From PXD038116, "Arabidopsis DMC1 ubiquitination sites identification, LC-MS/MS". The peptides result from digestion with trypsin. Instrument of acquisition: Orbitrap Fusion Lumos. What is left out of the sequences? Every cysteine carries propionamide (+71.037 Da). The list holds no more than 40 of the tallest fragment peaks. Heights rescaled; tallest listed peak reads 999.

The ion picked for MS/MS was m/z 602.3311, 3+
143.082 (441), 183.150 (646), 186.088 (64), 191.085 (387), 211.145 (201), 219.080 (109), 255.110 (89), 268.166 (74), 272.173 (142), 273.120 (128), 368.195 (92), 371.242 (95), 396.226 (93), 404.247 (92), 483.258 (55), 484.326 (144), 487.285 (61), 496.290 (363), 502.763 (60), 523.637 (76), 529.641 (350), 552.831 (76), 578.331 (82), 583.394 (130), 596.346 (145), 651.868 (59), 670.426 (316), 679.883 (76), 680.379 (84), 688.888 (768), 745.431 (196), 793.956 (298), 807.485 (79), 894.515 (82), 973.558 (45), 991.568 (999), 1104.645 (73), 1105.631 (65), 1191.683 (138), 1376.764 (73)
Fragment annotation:
y2 +PR	272.173
y3 +V	371.242
y4 +I	484.326
y5 +V	583.394
y6 +S	670.426
y7 +H	807.485
y7^2	404.247
y8 +S	894.515
y9 +P	991.568
y9^2	496.290
y10 +L	1104.645
y10^2	552.831
y11 +S	1191.683
y11^2	596.346
y13 +GQ	1376.764
y13^2	688.888
y14^2 +I	745.431
y15^2 +P	793.956
y15^3	529.641
b2 +SM	219.080
y9-H2O	973.558
y9-H2O^2	487.285
y12-NH3^2	651.868
y13-H2O^2	679.883
y13-NH3^2	680.379
a2	191.085
int PI-CO	183.150
int GQ	186.088
int PI	211.145
int GQS-H2O	255.110
int PIG	268.166
int GQS	273.120
int PIGQ	396.226
int PIGQS	483.258
Best match: SMPIGQSLPSHSVIVPR
ID confidence: 0.99
Modified residues: none | Molecular formula: C79H133N23O23S | Calculated monoisotopic mass: 1803.9665 Da | Error: +2.7 ppm | Matched intensity: 89% | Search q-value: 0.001 | Neutral mass: 1803.971 Da | Order not shown by the fragments: S1-M2, G5-Q6, P16-R17